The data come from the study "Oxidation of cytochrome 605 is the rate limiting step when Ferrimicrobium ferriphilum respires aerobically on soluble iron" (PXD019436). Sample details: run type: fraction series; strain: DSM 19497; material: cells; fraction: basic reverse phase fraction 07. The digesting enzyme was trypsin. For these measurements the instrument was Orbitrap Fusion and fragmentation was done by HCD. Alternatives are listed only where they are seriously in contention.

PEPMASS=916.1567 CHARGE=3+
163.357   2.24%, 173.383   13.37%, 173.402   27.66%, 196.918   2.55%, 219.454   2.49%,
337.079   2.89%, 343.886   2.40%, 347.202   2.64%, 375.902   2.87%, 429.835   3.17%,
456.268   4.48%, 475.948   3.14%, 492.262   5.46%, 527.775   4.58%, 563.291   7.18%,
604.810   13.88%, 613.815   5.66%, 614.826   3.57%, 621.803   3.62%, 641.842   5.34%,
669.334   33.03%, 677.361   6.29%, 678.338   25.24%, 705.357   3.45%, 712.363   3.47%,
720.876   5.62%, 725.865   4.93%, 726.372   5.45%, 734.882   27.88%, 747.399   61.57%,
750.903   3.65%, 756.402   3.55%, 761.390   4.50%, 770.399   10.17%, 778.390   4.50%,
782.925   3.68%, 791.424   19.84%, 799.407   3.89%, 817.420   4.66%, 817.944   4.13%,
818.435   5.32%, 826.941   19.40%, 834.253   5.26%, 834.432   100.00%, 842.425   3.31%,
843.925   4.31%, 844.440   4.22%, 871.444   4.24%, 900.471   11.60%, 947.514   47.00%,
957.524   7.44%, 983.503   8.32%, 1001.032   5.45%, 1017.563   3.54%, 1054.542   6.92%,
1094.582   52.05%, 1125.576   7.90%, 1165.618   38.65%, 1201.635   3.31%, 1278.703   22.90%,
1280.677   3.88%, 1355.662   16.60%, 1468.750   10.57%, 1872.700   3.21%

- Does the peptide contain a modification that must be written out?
  No modifications to list.

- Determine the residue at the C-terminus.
  The residue is arginine (R).

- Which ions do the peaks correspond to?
  347.20  y3
456.27  b3
492.26  b9^2
527.78  b10^2
563.29  b11^2
604.81  b12-H2O^2
613.82  b12^2
669.33  b13-H2O^2
678.34  b13^2
725.87  b14-H2O^2
726.37  b14-NH3^2
734.88  b14^2
747.40  y7
791.42  b15^2
817.94  b16-H2O^2
818.44  b16-NH3^2
826.94  b16^2
834.43  y8
900.47  b17^2
947.51  y9
983.50  b9
1054.54  b10
1094.58  y10
1125.58  b11
1165.62  y11
1278.70  y12
1355.66  b13
1468.75  b14

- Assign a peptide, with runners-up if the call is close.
  IWRPSSNAAAATEIIAFLSPTTTTAR
Confidence: 99%
Alternative assignments: nothing close

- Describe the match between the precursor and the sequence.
  Theory gives m/z 916.1556; the error is then +1.2 ppm.

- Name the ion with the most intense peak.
  You are looking at y8 at m/z 834.432, which corresponds to the last 8 residues (SPTTTTAR), charge 1+.

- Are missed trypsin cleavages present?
  There are none.